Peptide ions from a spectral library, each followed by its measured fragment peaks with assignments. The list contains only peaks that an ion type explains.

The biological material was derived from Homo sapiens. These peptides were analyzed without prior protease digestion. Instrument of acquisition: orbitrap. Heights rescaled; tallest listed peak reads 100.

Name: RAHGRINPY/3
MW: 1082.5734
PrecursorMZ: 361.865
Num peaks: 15
136.076 4 immonium Y
183.106 3 b3^2
228.146 2 b2
279.135 6 y2
337.698 1 b6-NH3^2
365.202 1 b3
422.226 2 b4
441.258 2 GRIN internal
561.301 10 b5-NH3
663.418 14 a6
691.414 3 b6
719.383 1 y6
777.461 39 a7
788.429 18 b7-NH3
805.456 100 b7
Est. probability: 0.99

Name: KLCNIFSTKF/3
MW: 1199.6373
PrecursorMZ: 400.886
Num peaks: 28
120.081 100 immonium F
161.092 2 ST-CO internal
189.087 2 ST internal
212.140 4 TK-H2O internal
214.192 2 a2
217.100 2 LC internal
218.060 3 CN internal
224.177 4 b2-H2O
225.160 1 b2-NH3
230.151 12 TK internal
242.187 2 b2
277.156 5 y2-NH3
294.182 19 y2
299.172 3 STK-H2O internal
317.182 2 STK internal
328.169 1 b3-NH3
331.144 5 LCN internal
345.197 3 b3
395.230 7 y3
442.213 29 b4-NH3
459.239 14 b4
464.252 3 y4-H2O
482.262 17 y4
544.329 17 a5
555.297 9 b5-NH3
572.328 11 b5
611.320 2 y5-H2O
629.332 6 y5
Est. probability: 0.99